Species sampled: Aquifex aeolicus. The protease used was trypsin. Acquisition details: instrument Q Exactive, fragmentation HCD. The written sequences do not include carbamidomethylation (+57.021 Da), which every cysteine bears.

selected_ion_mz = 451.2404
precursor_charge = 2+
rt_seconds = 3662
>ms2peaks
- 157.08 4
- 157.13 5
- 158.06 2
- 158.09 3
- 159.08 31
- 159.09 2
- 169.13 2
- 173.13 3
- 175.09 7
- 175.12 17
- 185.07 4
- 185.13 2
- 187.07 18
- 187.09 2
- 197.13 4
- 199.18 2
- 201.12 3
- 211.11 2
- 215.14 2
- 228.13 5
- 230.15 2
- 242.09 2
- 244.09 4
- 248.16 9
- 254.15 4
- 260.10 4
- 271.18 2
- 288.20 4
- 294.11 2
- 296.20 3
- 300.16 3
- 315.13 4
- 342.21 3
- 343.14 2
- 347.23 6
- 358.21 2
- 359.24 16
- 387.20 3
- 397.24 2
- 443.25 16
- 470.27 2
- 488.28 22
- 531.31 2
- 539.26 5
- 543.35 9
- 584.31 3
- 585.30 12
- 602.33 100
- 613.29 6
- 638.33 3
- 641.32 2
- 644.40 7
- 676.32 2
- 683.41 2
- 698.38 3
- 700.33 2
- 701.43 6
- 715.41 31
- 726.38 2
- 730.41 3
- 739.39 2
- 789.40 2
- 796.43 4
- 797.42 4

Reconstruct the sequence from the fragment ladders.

A neutral mass of 900.466 Da follows from the precursor at m/z 451.2404 with charge 2+.

Take water plus a proton (19.018) as the start and read the y series from the C-terminus:
y1 175.12: +156.10 = R
y2 288.20: +113.08 = L/I
y3 359.24: +71.04 = A
y4 488.28: +129.04 = E
y5 602.33: +114.05 = N
y6 715.41: +113.08 = L/I
From: last y ion; to: whole peptide (MH+); difference: 186.06 = maybe W, or A + D, or E + G; order not shown

The b-ion series, read from the N-terminus, with a start of 1.007 (one proton):
b? 187.07: +186.06 = maybe W, or A + D, or E + G; order not shown
b? 300.16: +113.09 = L/I

Combined: [gap 186.06]LNEALR. These steps give only the mass of each gap. Each L may be isoleucine.

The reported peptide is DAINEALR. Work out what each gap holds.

DA weighs 186.064, for the gap of 186.06.
The peptide's calculated mass is 900.466 Da.

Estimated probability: 99%
Peak assignments:
* 157.13 = internal AI-CO
* 158.09 = y1-NH3
* 159.08 = a2
* 175.12 = y1
* 185.13 = internal AI
* 187.07 = b2
* 228.13 = internal IN
* 244.09 = internal NE
* 271.18 = y2-NH3
* 288.20 = y2
* 300.16 = b3
* 315.13 = internal NEA
* 342.21 = y3-NH3
* 358.21 = y6^2
* 359.24 = y3
* 470.27 = y4-H2O
* 488.28 = y4
* 584.31 = y5-H2O
* 585.30 = y5-NH3
* 602.33 = y5
* 698.38 = y6-NH3
* 715.41 = y6